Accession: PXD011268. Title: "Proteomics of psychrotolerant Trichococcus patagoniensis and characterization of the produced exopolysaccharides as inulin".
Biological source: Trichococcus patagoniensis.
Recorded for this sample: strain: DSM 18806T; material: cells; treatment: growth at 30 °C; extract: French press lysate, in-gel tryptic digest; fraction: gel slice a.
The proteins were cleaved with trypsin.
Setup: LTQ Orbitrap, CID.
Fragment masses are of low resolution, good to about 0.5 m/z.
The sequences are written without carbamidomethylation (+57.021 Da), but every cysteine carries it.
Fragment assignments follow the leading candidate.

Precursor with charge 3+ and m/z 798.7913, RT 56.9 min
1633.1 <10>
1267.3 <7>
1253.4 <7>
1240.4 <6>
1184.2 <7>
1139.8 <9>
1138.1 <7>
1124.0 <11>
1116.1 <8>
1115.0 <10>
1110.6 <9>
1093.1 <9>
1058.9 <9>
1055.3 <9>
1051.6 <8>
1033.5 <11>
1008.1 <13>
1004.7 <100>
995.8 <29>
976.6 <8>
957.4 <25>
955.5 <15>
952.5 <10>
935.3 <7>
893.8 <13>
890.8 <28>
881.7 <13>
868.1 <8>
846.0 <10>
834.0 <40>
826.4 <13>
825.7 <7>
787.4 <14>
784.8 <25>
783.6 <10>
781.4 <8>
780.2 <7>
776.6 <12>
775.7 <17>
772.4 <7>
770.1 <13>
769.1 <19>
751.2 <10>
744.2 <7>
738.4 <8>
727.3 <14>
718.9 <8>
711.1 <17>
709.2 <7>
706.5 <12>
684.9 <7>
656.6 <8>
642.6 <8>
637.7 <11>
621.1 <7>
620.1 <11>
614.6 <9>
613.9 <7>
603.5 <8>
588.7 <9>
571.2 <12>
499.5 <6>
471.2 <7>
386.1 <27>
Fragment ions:
m/z 386.1: y4
m/z 727.3: y7 +IDL
m/z 826.4: y8 +V
m/z 955.5: y9 +E
m/z 642.6: y12(2+) +QSL
m/z 784.8: b14(2+)
m/z 834.0: b15(2+) +V
m/z 1004.7: b18(2+) +IDL
Match: EQLLTAIQTLQSLEVIDLPAAK
Probability: 0.90
Next best: none close
Formula: C107H184N26O35
Calculated mass: 2393.3417 Da
Mass error: +4.3 ppm
Bonds covered: 5 of 21
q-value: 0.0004
Protein: V/A-type H+-transporting ATPase subunit I (C8U37_101249, A0A2T5IRF8)